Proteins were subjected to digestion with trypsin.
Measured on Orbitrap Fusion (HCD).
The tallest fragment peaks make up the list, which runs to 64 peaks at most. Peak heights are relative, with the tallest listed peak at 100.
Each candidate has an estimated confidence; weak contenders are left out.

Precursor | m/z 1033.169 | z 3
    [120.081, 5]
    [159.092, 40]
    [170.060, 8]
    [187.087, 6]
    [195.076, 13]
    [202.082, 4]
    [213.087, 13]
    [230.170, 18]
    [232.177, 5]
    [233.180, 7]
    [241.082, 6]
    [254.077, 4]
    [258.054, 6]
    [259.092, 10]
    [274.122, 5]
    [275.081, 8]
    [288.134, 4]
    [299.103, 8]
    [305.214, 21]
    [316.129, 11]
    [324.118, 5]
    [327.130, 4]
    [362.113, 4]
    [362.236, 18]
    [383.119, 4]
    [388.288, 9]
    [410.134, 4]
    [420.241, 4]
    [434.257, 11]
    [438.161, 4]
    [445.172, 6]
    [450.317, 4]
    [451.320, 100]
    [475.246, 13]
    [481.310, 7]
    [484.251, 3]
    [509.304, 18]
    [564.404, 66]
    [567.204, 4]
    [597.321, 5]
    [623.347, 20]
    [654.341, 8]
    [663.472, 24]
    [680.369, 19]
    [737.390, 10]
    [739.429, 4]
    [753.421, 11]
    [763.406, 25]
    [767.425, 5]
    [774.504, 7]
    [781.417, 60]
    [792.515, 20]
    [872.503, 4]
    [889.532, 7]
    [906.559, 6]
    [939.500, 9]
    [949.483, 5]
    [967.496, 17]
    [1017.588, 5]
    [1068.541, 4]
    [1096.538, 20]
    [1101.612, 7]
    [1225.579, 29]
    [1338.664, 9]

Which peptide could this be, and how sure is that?
[+304.2071]-GFNGTWEELC[+57.0215]NSSEM[+15.9949]ENEVLK[+304.2071], probability 0.90

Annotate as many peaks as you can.
m/z 451.320: y1
m/z 564.404: y2
m/z 663.472: y3
m/z 792.515: y4
m/z 906.559: y5
m/z 362.236: b1
m/z 509.304: b2
m/z 623.347: b3
m/z 680.369: b4
m/z 781.417: b5
m/z 967.496: b6
m/z 1096.538: b7
m/z 1225.579: b8
m/z 1338.664: b9
m/z 774.504: y4-H2O
m/z 889.532: y5-NH3
m/z 1017.588: y6-H2O
m/z 763.406: b5-H2O
m/z 949.483: b6-H2O
m/z 481.310: a2
m/z 753.421: a5
m/z 939.500: a6
m/z 1068.541: a7
m/z 202.082: internal NS
m/z 241.082: internal EE-H2O
m/z 259.092: internal EE
m/z 274.122: internal LC[+57.0215]
m/z 275.081: internal C[+57.0215]N
m/z 288.134: internal TW
m/z 316.129: internal WE
m/z 362.113: internal C[+57.0215]NS
m/z 445.172: internal WEE
m/z 120.081: immonium F
m/z 159.092: immonium W
m/z 305.214: cleaved tag

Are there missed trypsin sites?
No.

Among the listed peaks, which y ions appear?
y1, y2, y3, y4 and y5.

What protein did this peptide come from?
Fatty acid CoA ligase Acsl3 (Acsl3, Q63151), residues 640 to 660.